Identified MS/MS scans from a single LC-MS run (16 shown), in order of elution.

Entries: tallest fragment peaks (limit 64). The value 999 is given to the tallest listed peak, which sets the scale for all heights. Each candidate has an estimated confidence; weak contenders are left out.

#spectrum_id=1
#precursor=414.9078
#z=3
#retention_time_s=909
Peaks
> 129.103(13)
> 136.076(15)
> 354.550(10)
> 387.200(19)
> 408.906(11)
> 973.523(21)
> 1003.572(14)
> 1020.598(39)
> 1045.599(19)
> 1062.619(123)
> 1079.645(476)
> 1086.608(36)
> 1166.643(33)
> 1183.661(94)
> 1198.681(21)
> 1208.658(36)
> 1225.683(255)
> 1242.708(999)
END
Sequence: RLYKTRSRY
Conf.: 0.90
Assignments: 973.523 (y7) | 1086.608 (y8) | 408.906 (p-H2O 3+) | 1242.708 (p) | 136.076 (imm. Y)

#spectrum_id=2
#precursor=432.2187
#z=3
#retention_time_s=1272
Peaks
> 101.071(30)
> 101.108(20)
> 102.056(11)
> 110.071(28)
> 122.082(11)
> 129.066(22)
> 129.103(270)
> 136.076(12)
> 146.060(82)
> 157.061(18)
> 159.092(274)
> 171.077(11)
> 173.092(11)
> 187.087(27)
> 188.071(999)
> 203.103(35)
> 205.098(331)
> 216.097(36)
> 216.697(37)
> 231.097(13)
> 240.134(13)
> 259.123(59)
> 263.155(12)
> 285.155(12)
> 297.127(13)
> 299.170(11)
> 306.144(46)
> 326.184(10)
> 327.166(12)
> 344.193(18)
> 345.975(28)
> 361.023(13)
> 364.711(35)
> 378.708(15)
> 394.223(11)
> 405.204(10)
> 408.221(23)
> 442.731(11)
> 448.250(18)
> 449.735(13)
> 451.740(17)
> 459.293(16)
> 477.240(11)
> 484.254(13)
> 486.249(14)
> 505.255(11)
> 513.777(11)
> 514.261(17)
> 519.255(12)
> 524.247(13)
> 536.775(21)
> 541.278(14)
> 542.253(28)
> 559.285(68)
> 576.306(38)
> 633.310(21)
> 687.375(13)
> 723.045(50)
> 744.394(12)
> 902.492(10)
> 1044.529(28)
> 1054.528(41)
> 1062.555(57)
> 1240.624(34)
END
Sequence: KTNSQKGASSTW
Conf.: 0.99
Assignments: 205.098 (y1) | 306.144 (y2) | 344.193 (b3) | 559.285 (b5) | 687.375 (b6) | 744.394 (b7) | 408.221 (b8 2+) | 451.740 (b9 2+) | 187.087 (y1-H2O) | 524.247 (y10-H2O 2+) | 326.184 (b3-H2O) | 327.166 (b3-NH3) | 541.278 (b5-H2O) | 542.253 (b5-NH3) | 442.731 (b9-H2O 2+) | 486.249 (b10-H2O 2+) | 536.775 (b11-H2O 2+) | 101.108 (a1) | 216.097 (int(GAS)) | 101.071 (imm. Q) | 159.092 (imm. W)

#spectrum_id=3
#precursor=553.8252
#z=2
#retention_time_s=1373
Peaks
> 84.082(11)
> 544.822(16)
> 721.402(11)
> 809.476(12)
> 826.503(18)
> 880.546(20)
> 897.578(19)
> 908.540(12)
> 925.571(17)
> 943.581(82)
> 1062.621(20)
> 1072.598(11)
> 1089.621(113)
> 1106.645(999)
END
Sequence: KTRLGRNVY
Conf.: 0.90
Assignments: 721.402 (y6) | 826.503 (b7) | 925.571 (b8) | 809.476 (b7-NH3) | 908.540 (b8-NH3) | 897.578 (a8) | 544.822 (p-H2O 2+) | 1106.645 (p) | 84.082 (imm. K-NH3)

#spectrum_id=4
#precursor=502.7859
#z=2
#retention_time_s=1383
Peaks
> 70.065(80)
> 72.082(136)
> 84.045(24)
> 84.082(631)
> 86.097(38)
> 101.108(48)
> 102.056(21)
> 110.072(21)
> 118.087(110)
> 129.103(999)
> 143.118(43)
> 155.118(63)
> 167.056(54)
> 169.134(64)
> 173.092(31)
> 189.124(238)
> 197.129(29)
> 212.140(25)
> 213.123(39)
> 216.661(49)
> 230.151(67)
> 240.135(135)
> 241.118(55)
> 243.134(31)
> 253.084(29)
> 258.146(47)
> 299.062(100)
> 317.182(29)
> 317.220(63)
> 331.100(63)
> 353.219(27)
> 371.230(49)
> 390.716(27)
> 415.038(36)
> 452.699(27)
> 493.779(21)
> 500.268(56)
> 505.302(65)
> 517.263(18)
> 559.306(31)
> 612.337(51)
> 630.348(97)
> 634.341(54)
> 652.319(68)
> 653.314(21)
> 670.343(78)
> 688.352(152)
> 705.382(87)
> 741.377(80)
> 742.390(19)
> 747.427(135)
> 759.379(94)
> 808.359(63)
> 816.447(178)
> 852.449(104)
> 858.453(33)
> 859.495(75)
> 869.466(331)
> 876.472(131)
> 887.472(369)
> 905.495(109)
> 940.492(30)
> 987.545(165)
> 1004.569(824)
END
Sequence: KELESTKAV
Conf.: 0.99
Assignments: 118.087 (y1) | 189.124 (y2) | 317.220 (y3) | 505.302 (y5) | 634.341 (y6) | 747.427 (y7) | 876.472 (y8) | 258.146 (b2) | 371.230 (b3) | 500.268 (b4) | 688.352 (b6) | 816.447 (b7) | 858.453 (y8-H2O) | 240.135 (b2-H2O) | 241.118 (b2-NH3) | 353.219 (b3-H2O) | 670.343 (b6-H2O) | 869.466 (b8-H2O) | 101.108 (a1) | 230.151 (a2) | 493.779 (p-H2O 2+) | 1004.569 (p) | 317.182 (int(STK)) | 72.082 (imm. V) | 84.045 (imm. E-H2O) | 84.082 (imm. K-NH3) | 86.097 (imm. L/I) | 102.056 (imm. E)

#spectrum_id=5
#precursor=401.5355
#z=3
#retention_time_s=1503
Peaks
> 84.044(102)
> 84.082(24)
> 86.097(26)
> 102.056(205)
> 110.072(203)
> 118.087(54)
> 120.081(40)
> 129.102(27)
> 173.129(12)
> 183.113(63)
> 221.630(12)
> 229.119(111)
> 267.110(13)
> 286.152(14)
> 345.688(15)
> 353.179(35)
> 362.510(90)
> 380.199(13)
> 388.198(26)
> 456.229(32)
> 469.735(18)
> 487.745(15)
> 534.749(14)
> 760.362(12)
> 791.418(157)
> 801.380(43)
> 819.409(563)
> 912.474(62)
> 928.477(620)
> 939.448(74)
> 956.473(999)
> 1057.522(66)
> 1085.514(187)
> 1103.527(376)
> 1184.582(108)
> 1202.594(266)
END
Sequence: RERFTEHEV
Conf.: 0.99
Assignments: 118.087 (y1) | 286.152 (b2) | 221.630 (b3 2+) | 345.688 (b5 2+) | 819.409 (b6) | 956.473 (b7) | 1085.514 (b8) | 229.119 (y2-H2O) | 939.448 (b7-NH3) | 469.735 (b7-H2O 2+) | 534.749 (b8-NH3 2+) | 791.418 (a6) | 928.477 (a7) | 1057.522 (a8) | 1202.594 (p) | 267.110 (int(EH)) | 84.044 (imm. E-H2O) | 102.056 (imm. E) | 110.072 (imm. H) | 120.081 (imm. F)

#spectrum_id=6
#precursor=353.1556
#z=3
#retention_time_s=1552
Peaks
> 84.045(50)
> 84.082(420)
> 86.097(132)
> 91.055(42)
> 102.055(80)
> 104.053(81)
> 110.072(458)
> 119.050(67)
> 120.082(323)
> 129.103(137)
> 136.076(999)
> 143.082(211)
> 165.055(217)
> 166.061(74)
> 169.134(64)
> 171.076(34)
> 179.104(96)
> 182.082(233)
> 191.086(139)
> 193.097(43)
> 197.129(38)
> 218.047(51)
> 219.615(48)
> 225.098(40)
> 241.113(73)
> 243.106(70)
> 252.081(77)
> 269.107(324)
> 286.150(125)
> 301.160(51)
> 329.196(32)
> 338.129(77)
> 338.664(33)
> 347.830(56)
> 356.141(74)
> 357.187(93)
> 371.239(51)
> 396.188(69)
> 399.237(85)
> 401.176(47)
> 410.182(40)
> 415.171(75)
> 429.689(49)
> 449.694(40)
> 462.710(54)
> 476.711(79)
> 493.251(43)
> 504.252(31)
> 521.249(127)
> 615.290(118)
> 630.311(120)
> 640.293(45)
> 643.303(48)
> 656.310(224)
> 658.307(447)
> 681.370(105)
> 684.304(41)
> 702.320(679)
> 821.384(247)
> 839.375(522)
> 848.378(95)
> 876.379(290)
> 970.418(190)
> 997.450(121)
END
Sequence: SMHSGRYGY
Conf.: 0.99
Assignments: 182.082 (y1) | 615.290 (y5) | 702.320 (y6) | 839.375 (y7) | 970.418 (y8) | 356.141 (b3) | 410.182 (b7 2+) | 876.379 (b8) | 684.304 (y6-H2O) | 476.711 (y8-H2O 2+) | 338.129 (b3-H2O) | 401.176 (b7-H2O 2+) | 429.689 (b8-H2O 2+) | 191.086 (a2) | 848.378 (a8) | 225.098 (int(HS)) | 241.113 (int(MH-CO)) | 269.107 (int(MH)) | 301.160 (int(SGR)) | 104.053 (imm. M) | 110.072 (imm. H) | 136.076 (imm. Y)

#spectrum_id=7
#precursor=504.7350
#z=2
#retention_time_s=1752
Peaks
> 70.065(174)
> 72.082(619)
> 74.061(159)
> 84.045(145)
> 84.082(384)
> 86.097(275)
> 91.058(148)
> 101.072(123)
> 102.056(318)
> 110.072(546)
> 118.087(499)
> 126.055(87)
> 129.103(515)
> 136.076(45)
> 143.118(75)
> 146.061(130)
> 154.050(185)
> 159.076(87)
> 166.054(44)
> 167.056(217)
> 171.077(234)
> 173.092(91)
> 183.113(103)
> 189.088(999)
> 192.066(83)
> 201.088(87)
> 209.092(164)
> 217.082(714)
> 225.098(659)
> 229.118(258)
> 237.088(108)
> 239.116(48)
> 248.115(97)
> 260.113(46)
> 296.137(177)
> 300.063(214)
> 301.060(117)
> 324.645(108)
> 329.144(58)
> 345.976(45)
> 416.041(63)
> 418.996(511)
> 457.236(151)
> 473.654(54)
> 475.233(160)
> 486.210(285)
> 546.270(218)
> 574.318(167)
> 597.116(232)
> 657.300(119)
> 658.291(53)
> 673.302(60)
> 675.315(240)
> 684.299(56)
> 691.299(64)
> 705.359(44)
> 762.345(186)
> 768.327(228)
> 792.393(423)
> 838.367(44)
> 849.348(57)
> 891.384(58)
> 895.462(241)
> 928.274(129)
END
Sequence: SESMKQAEV
Conf.: 0.90
Assignments: 118.087 (y1) | 574.318 (y5) | 705.359 (y6) | 792.393 (y7) | 217.082 (b2) | 691.299 (b6) | 762.345 (b7) | 891.384 (b8) | 229.118 (y2-H2O) | 673.302 (b6-H2O) | 189.088 (a2) | 329.144 (int(QAE)) | 475.233 (int(SMKQ)) | 72.082 (imm. V) | 84.045 (imm. E-H2O) | 84.082 (imm. K-NH3) | 101.072 (imm. Q) | 102.056 (imm. E)

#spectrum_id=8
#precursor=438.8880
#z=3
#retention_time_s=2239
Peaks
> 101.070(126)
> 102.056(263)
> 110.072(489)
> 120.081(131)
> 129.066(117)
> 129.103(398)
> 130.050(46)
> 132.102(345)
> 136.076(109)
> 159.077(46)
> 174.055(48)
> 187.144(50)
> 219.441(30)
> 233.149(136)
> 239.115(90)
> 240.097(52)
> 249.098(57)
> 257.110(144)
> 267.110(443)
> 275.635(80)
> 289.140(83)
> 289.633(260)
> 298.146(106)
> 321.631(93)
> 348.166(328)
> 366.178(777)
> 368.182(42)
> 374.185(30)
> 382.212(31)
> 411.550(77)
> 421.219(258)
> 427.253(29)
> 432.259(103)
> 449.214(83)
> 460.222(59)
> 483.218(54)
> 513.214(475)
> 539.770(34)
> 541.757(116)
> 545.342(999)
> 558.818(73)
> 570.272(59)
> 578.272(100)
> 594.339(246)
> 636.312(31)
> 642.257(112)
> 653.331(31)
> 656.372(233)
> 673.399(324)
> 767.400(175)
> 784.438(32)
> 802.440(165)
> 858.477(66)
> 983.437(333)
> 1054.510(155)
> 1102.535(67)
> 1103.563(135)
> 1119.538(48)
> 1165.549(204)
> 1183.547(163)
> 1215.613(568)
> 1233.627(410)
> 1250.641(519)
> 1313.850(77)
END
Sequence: HEVM(+15.99)EQGRVTI
Conf.: 0.99
Assignments: 132.102 (y1) | 233.149 (y2) | 545.342 (y5) | 673.399 (y6) | 802.440 (y7) | 267.110 (b2) | 366.178 (b3) | 513.214 (b4) | 257.110 (b4 2+) | 642.257 (b5) | 321.631 (b5 2+) | 983.437 (b8) | 541.757 (b9 2+) | 1183.547 (b10) | 656.372 (y6-NH3) | 784.438 (y7-H2O) | 249.098 (b2-H2O) | 348.166 (b3-H2O) | 449.214 (b4-CH4SO) | 483.218 (b8-H2O 2+) | 1165.549 (b10-H2O) | 239.115 (a2) | 101.070 (imm. Q) | 102.056 (imm. E) | 110.072 (imm. H)

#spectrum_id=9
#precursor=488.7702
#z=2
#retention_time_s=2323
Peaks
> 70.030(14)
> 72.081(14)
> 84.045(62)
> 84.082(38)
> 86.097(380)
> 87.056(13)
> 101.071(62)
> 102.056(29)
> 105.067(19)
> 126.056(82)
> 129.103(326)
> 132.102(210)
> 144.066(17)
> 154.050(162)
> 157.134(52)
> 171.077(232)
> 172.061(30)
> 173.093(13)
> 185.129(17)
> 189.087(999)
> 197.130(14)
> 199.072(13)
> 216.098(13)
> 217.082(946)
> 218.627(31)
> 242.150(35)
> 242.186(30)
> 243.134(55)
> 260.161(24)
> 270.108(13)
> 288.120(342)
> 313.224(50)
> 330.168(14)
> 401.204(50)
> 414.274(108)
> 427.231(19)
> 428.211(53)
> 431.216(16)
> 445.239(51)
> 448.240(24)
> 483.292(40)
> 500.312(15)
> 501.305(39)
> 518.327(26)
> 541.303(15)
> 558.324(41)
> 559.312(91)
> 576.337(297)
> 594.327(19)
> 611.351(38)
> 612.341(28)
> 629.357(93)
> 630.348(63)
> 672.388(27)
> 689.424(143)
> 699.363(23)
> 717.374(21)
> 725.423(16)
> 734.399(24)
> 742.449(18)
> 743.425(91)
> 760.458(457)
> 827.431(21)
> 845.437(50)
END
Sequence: SEAIKTSQI
Conf.: 0.99
Assignments: 132.102 (y1) | 260.161 (y2) | 448.240 (y4) | 576.337 (y5) | 689.424 (y6) | 760.458 (y7) | 217.082 (b2) | 288.120 (b3) | 401.204 (b4) | 630.348 (b6) | 717.374 (b7) | 845.437 (b8) | 242.150 (y2-H2O) | 243.134 (y2-NH3) | 330.168 (y3-NH3) | 431.216 (y4-NH3) | 558.324 (y5-H2O) | 559.312 (y5-NH3) | 672.388 (y6-NH3) | 742.449 (y7-H2O) | 743.425 (y7-NH3) | 199.072 (b2-H2O) | 270.108 (b3-H2O) | 612.341 (b6-H2O) | 699.363 (b7-H2O) | 827.431 (b8-H2O) | 189.087 (a2) | 157.134 (int(AI-CO)) | 185.129 (int(AI)) | 216.098 (int(SQ)) | 242.186 (int(IK)) | 313.224 (int(AIK)) | 414.274 (int(AIKT)) | 445.239 (int(KTSQ)) | 84.045 (imm. E-H2O) | 84.082 (imm. K-NH3) | 86.097 (imm. L/I) | 101.071 (imm. Q) | 102.056 (imm. E)

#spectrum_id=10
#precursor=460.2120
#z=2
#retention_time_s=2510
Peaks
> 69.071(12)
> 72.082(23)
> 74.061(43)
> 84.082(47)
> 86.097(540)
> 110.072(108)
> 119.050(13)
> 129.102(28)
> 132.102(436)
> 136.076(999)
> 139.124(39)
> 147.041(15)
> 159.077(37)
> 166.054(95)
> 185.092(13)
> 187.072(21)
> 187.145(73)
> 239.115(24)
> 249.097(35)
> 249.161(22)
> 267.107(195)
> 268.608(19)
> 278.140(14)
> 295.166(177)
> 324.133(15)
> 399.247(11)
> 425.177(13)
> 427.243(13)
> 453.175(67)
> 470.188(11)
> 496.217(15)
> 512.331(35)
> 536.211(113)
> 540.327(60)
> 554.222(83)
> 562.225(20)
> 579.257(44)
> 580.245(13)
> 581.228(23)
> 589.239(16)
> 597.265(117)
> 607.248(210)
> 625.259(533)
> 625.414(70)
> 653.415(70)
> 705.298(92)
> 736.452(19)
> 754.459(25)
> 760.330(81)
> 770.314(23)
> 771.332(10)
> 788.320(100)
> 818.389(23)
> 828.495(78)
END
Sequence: HEGETAYI
Conf.: 0.99
Assignments: 132.102 (y1) | 295.166 (y2) | 267.107 (b2) | 324.133 (b3) | 453.175 (b4) | 554.222 (b5) | 625.259 (b6) | 788.320 (b7) | 249.097 (b2-H2O) | 536.211 (b5-H2O) | 268.608 (b5-H2O 2+) | 607.248 (b6-H2O) | 770.314 (b7-H2O) | 239.115 (a2) | 425.177 (a4) | 597.265 (a6) | 760.330 (a7) | 159.077 (int(EG-CO)) | 187.072 (int(EG)) | 74.061 (imm. T) | 86.097 (imm. L/I) | 110.072 (imm. H) | 136.076 (imm. Y)

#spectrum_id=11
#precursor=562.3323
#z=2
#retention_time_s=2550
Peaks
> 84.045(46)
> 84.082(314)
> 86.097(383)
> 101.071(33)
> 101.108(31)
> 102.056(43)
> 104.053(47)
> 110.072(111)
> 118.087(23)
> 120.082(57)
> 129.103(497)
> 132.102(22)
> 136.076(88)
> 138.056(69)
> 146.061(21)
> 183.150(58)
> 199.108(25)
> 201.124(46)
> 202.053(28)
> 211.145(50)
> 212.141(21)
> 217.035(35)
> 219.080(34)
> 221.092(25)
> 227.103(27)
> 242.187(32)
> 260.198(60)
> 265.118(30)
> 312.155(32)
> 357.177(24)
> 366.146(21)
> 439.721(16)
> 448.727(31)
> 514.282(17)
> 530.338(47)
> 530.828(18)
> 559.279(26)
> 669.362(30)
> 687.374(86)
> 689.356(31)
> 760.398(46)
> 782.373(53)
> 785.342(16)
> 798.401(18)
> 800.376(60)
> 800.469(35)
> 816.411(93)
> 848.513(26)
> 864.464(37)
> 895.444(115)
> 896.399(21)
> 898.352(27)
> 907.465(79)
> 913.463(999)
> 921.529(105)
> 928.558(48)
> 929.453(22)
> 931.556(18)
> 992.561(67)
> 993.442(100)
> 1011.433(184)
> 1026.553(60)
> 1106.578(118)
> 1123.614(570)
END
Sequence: KM(+15.99)FAKELKL
Conf.: 0.90
Assignments: 132.102 (y1) | 260.198 (y2) | 864.464 (b7) | 992.561 (b8) | 242.187 (y2-H2O) | 931.556 (y8-CH4SO) | 212.141 (b2-CH4SO) | 800.469 (b7-CH4SO) | 928.558 (b8-CH4SO) | 101.108 (a1) | 84.045 (imm. E-H2O) | 84.082 (imm. K-NH3) | 86.097 (imm. L/I) | 102.056 (imm. E) | 104.053 (imm. M) | 120.082 (imm. F)

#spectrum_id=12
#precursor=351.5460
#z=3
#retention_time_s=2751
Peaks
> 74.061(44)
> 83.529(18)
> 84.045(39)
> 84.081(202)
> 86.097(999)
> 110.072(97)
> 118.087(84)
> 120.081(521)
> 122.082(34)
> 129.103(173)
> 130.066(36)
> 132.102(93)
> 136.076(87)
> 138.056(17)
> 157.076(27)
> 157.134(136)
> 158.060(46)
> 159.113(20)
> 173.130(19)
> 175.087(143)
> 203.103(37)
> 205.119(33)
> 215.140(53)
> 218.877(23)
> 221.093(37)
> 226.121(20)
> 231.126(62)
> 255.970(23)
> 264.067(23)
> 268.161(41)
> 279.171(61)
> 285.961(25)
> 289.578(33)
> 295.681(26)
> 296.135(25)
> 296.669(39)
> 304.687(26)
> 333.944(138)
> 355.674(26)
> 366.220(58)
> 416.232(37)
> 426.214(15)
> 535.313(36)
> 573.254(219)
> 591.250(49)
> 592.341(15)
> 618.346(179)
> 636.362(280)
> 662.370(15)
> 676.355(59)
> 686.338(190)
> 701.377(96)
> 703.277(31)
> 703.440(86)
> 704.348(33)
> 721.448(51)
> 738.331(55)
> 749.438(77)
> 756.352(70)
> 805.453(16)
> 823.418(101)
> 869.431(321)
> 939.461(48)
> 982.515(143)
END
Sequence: RLQHTLVSV
Conf.: 0.99
Assignments: 118.087 (y1) | 205.119 (y2) | 535.313 (b4) | 268.161 (b4 2+) | 636.362 (b5) | 749.438 (b6) | 618.346 (b5-H2O) | 366.220 (b6-H2O 2+) | 721.448 (a6) | 74.061 (imm. T) | 84.045 (imm. Q-NH3) | 86.097 (imm. L/I) | 110.072 (imm. H)

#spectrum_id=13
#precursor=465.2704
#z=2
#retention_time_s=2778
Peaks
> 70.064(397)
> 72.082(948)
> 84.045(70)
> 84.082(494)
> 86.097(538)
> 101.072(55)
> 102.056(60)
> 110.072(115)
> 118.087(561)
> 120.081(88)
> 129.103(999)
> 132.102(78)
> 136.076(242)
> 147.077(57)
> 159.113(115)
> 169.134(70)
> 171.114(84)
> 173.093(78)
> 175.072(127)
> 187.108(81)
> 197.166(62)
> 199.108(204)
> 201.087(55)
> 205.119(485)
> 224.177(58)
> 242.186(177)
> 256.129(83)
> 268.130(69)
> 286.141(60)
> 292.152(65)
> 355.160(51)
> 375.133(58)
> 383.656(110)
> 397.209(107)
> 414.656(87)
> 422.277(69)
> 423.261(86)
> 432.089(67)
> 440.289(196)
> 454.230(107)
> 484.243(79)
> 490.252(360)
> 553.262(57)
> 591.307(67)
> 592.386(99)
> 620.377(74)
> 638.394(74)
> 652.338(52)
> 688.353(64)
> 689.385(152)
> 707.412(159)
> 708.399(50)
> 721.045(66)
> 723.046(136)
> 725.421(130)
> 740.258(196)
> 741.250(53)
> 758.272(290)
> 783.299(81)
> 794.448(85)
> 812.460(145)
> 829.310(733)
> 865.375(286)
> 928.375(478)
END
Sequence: KLPTPTSSV
Conf.: 0.99
Assignments: 118.087 (y1) | 205.119 (y2) | 292.152 (y3) | 490.252 (y5) | 591.307 (y6) | 688.353 (y7) | 242.186 (b2) | 440.289 (b4) | 638.394 (b6) | 725.421 (b7) | 812.460 (b8) | 187.108 (y2-H2O) | 224.177 (b2-H2O) | 422.277 (b4-H2O) | 423.261 (b4-NH3) | 620.377 (b6-H2O) | 707.412 (b7-H2O) | 708.399 (b7-NH3) | 794.448 (b8-H2O) | 147.077 (int(SS-CO)) | 171.114 (int(PT-CO)) | 175.072 (int(SS)) | 199.108 (int(PT)) | 268.130 (int(PTS-H2O)) | 286.141 (int(PTS)) | 397.209 (int(PTPT)) | 484.243 (int(PTPTS)) | 70.064 (imm. P) | 72.082 (imm. V) | 84.082 (imm. K-NH3) | 86.097 (imm. L/I)

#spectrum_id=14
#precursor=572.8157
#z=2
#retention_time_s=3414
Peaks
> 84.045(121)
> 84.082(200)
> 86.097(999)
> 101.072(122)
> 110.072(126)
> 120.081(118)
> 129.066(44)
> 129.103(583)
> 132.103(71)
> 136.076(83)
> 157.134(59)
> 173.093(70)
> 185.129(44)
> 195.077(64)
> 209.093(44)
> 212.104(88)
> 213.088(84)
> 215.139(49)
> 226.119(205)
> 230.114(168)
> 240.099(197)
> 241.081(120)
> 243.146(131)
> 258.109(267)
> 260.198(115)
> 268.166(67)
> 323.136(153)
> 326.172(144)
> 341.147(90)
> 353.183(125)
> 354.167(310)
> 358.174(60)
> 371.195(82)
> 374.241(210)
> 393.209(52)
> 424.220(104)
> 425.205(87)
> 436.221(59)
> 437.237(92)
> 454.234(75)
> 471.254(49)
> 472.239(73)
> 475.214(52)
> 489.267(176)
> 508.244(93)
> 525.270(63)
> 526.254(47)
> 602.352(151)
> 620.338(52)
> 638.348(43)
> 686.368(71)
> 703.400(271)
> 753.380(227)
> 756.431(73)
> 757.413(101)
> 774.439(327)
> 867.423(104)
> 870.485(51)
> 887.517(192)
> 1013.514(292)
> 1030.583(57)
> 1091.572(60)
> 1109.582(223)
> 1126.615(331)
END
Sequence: QEIATLDNKI
Conf.: 0.99
Assignments: 132.103 (y1) | 260.198 (y2) | 374.241 (y3) | 489.267 (y4) | 602.352 (y5) | 703.400 (y6) | 774.439 (y7) | 887.517 (y8) | 258.109 (b2) | 371.195 (b3) | 471.254 (y4-H2O) | 472.239 (y4-NH3) | 686.368 (y6-NH3) | 756.431 (y7-H2O) | 757.413 (y7-NH3) | 240.099 (b2-H2O) | 241.081 (b2-NH3) | 353.183 (b3-H2O) | 354.167 (b3-NH3) | 424.220 (b4-H2O) | 425.205 (b4-NH3) | 525.270 (b5-H2O) | 526.254 (b5-NH3) | 638.348 (b6-H2O) | 753.380 (b7-H2O) | 867.423 (b8-H2O) | 101.072 (a1) | 230.114 (a2) | 157.134 (int(IA-CO)) | 173.093 (int(AT)) | 185.129 (int(IA)) | 215.139 (int(TL)) | 243.146 (int(NK)) | 358.174 (int(DNK)) | 84.045 (imm. E-H2O) | 84.082 (imm. K-NH3) | 86.097 (imm. L/I)

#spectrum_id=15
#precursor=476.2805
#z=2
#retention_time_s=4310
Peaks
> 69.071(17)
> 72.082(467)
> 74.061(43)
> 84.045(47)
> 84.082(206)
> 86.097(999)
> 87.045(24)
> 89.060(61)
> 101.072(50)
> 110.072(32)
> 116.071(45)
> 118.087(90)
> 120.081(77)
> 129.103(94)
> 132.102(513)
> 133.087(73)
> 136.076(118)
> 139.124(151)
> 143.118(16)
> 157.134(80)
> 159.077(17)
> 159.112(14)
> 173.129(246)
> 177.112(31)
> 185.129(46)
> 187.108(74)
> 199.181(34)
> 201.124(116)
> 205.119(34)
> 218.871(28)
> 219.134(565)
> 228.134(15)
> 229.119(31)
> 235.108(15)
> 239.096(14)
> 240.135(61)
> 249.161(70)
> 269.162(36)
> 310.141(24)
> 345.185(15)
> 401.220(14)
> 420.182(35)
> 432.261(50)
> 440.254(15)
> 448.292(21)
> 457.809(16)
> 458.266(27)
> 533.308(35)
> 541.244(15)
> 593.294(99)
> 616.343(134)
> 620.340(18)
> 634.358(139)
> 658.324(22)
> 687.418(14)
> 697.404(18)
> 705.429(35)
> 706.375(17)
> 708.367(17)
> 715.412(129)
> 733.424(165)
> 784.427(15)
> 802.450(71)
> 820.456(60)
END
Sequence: KSFIGTVSI
Conf.: 0.98
Assignments: 132.102 (y1) | 219.134 (y2) | 533.308 (b5) | 634.358 (b6) | 733.424 (b7) | 820.456 (b8) | 201.124 (y2-H2O) | 458.266 (y5-H2O) | 616.343 (b6-H2O) | 715.412 (b7-H2O) | 802.450 (b8-H2O) | 705.429 (a7) | 159.077 (int(GT)) | 159.112 (int(VS-CO)) | 187.108 (int(VS)) | 235.108 (int(SF)) | 72.082 (imm. V) | 74.061 (imm. T) | 84.082 (imm. K-NH3) | 86.097 (imm. L/I) | 120.081 (imm. F)

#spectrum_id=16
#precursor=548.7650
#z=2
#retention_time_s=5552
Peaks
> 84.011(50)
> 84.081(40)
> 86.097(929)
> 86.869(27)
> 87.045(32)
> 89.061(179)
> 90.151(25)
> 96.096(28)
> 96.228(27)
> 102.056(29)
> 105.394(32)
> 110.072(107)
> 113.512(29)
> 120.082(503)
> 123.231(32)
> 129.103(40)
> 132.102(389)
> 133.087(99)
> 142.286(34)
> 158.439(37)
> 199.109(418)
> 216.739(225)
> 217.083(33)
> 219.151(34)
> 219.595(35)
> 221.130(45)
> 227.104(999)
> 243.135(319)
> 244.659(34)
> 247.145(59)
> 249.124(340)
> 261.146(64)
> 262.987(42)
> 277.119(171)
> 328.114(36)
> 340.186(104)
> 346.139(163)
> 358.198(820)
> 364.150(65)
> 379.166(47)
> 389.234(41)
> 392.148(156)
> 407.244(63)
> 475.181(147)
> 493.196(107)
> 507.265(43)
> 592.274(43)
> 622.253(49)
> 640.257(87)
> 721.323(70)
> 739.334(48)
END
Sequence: FEDTFVPEI
Conf.: 0.99
Assignments: 132.102 (y1) | 261.146 (y2) | 358.198 (y3) | 277.119 (b2) | 392.148 (b3) | 493.196 (b4) | 640.257 (b5) | 739.334 (b6) | 243.135 (y2-H2O) | 340.186 (y3-H2O) | 475.181 (b4-H2O) | 622.253 (b5-H2O) | 721.323 (b6-H2O) | 249.124 (a2) | 364.150 (a3) | 199.109 (int(PE-CO)) | 217.083 (int(DT)) | 219.151 (int(FV-CO)) | 227.104 (int(PE)) | 247.145 (int(FV)) | 86.097 (imm. L/I) | 102.056 (imm. E) | 120.082 (imm. F)

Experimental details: The sample was prepared from Homo sapiens. Experimental condition: extract: MHC class I immunoprecipitated peptides. Digestion enzyme: none used. The instrument was orbitrap.